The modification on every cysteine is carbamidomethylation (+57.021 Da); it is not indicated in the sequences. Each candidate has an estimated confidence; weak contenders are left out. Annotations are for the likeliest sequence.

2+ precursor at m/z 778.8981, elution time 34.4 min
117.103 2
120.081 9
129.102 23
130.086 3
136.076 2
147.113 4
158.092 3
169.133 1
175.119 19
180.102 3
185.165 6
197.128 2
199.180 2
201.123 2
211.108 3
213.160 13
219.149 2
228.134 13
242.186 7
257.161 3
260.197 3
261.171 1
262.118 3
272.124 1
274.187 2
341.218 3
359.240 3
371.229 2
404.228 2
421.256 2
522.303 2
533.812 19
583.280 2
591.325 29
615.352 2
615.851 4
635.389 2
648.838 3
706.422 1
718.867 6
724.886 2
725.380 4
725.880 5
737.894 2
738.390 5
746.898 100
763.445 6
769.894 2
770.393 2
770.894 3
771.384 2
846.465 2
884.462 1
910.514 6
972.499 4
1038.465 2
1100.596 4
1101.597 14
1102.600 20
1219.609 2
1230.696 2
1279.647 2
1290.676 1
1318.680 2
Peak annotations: {"175.119": "y1 +R", "274.187": "y2 +V", "421.256": "y3 +F", "522.303": "y4 +T", "635.389": "y5 +L", "706.422": "y6 +A", "763.445": "y7 +G", "910.514": "y8 +F", "533.812": "y9++ +R", "591.325": "y10++ +D", "648.838": "y11++ +D", "158.092": "y1-NH3", "257.161": "y2-NH3", "404.228": "y3-NH3", "1279.647": "y11-NH3", "197.128": "b2-CH4SO", "583.280": "b5-CH4SO", "1219.609": "b11-CH4SO", "1318.680": "b12-CH4SO", "746.898": "prec-CH4SO++", "769.894": "prec-H2O++", "120.081": "immonium F", "770.393": "prec-H2O++ isotope", "770.894": "prec-H2O++ 2nd isotope"}
Peptide matches:
- IM(ox)DDRFGALTFVR (near certain)
Calculated monoisotopic mass: 1555.7817 Da
Mass error: -0.0 ppm
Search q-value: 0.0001
From protein: Elongation factor G (fusA, B6ENH1)
Stretches of unproven order: I1-M2

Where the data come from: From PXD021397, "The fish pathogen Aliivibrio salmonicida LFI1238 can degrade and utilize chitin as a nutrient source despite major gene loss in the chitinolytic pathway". Material from Aliivibrio salmonicida LFI1238 was analysed. Digested with trypsin. Spectra were acquired by HCD fragmentation; the instrument was Q Exactive.